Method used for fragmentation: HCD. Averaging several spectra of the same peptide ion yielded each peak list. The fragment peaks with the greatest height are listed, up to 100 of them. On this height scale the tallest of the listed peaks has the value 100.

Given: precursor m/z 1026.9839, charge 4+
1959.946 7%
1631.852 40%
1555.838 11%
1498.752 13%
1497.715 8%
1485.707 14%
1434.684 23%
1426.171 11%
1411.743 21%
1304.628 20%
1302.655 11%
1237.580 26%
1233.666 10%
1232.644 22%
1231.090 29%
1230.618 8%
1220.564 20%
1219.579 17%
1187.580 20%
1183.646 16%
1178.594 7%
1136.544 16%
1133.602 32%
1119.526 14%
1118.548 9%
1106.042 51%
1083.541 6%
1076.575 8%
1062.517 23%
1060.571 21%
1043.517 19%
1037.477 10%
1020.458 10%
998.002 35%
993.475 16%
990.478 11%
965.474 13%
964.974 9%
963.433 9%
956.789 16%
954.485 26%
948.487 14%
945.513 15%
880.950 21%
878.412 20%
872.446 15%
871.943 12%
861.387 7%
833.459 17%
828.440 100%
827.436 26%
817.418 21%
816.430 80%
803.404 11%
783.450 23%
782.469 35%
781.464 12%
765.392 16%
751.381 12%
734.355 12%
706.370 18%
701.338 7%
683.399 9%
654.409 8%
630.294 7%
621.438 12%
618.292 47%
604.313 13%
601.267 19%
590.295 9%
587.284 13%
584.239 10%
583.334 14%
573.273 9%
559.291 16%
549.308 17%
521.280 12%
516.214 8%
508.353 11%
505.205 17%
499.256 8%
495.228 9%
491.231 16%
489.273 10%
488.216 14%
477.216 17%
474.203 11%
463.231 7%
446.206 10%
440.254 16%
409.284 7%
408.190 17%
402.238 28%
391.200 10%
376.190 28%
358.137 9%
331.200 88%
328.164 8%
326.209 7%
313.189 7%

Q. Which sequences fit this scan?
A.
1. GGVNYLFDNGVTPYFSYSESFEPSSQVGKDGNIFAPSK - almost certain

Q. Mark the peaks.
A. y3 at 331.200, y4 at 402.238, y5 at 549.308, y8 at 833.459, y9 at 948.487, y10 at 1076.575, y11 at 1133.602, y16 at 1631.852, y16 2+ at 816.430, y17 2+ at 880.950, y18 2+ at 954.485, y19 2+ at 998.002, y20 2+ at 1062.517, y21 2+ at 1106.042, y22 2+ at 1187.580, y23 2+ at 1231.090, y24 2+ at 1304.628, y26 2+ at 1434.684, y26 3+ at 956.789, y27 3+ at 990.478, b4 at 328.164, b5 at 491.231, b6 at 604.313, b7 at 751.381, b10 at 1037.477, b11 at 1136.544, b14 at 1497.715, y3-H2O at 313.189, y17-H2O 2+ at 871.943, y17-NH3 2+ at 872.446, y26-NH3 2+ at 1426.171, b5-NH3 at 474.203, b6-NH3 at 587.284, b7-NH3 at 734.355, b9-NH3 at 963.433, b10-NH3 at 1020.458, b11-NH3 at 1119.526, b12-H2O at 1219.579, b12-NH3 at 1220.564, a5 at 463.231, internal LFD at 376.190, internal NYL at 391.200, internal PYF at 408.190, internal PYFS at 495.228, internal PSSQV at 499.256

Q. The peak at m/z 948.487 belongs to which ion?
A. Peak m/z 948.487 -> y9: the last 9 residues (DGNIFAPSK), charge 1+.

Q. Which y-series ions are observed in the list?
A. y3, y4, y5, y8, y9, y10, y11, y16, y17, y18, y19, y20, y21, y22, y23, y24, y26 and y27.